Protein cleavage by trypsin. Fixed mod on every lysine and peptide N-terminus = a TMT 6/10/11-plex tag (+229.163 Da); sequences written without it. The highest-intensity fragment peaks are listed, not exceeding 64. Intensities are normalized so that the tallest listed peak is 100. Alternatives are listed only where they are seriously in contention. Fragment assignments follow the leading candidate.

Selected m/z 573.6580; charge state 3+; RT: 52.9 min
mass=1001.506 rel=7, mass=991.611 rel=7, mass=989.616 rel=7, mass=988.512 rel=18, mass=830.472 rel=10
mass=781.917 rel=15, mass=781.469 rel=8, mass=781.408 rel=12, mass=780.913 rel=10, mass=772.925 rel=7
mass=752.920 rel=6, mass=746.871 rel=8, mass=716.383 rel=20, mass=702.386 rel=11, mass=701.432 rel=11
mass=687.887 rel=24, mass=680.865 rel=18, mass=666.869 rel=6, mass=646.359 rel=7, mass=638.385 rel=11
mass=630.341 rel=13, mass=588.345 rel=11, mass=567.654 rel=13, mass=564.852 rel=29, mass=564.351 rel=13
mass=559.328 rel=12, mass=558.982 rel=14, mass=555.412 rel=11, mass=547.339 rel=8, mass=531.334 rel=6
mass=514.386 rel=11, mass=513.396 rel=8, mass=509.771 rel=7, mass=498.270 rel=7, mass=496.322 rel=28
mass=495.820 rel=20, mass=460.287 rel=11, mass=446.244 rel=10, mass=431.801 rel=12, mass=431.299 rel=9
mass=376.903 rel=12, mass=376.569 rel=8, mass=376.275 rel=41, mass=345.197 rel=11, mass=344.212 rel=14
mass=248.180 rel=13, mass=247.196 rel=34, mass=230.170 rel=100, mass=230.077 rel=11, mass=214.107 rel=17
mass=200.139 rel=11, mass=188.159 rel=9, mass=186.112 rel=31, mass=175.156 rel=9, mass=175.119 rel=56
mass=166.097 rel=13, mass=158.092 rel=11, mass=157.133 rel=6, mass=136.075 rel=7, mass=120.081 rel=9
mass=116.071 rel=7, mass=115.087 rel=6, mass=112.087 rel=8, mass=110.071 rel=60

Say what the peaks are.
m/z 112.09: immonium R-NH3
m/z 158.09: y1-NH3
m/z 175.12: y1
m/z 230.17: whole tag
m/z 345.20: b1
m/z 446.24: b2
m/z 460.29: y4
m/z 509.77: b7^2+
m/z 531.33: a3
m/z 559.33: b3
m/z 567.65: prec-H2O^3+
m/z 588.35: y5
m/z 630.34: b9^2+
m/z 646.36: b4
m/z 680.87: b10^2+
m/z 687.89: y12^2+
m/z 701.43: y6
m/z 716.38: b11^2+
m/z 772.93: b12^2+
m/z 830.47: y7
m/z 1001.51: b7-NH3

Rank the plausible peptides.
1. DTLSSREIQTAIR (0.99)

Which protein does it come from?
Histone H2B (Q27717), residues 80 to 92.

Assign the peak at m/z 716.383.
m/z 716.383: b11^2+, the first 11 residues (DTLSSREIQTA), charge 2+.